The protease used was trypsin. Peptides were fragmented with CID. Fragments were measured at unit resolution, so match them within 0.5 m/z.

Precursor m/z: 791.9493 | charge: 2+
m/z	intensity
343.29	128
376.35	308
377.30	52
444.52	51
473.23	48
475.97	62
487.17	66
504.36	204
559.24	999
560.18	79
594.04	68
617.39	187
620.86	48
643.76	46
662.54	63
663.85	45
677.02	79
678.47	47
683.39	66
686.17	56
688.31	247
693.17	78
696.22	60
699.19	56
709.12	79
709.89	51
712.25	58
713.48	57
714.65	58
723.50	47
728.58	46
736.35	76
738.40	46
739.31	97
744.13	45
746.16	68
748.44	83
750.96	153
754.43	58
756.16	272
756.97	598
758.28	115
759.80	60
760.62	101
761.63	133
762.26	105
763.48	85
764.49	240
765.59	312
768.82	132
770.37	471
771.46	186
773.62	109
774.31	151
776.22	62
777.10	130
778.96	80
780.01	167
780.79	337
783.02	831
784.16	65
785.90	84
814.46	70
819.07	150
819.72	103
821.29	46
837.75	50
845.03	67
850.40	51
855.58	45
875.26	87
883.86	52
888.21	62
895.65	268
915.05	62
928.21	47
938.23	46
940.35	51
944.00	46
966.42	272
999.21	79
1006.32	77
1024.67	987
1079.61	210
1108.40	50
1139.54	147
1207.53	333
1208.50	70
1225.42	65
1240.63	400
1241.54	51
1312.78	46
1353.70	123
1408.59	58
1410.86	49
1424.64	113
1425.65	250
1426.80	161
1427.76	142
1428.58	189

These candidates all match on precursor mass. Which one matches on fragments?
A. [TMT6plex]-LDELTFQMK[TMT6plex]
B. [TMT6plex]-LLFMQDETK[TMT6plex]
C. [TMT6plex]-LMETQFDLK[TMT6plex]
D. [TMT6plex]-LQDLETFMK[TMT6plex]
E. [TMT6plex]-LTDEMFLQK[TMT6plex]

Choice E ([TMT6plex]-LTDEMFLQK[TMT6plex]). Count the b and y ions that match: 6 for A, 5 for B, 6 for C, 6 for D and 17 for E.

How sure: 99%
Annotation: b3 = 559.24, y6 = 1024.67, parent-H2O++ = 783.02, y8 = 1240.63, b8 = 1207.53, y1 = 376.35, b6 = 966.42, y5 = 895.65, b4 = 688.31, y4 = 764.49, b7 = 1079.61, y2 = 504.36, y3 = 617.39, y7 = 1139.54, b1 = 343.29, b3 isotope = 560.18, b8 isotope = 1208.50, y1 isotope = 377.30, y8 isotope = 1241.54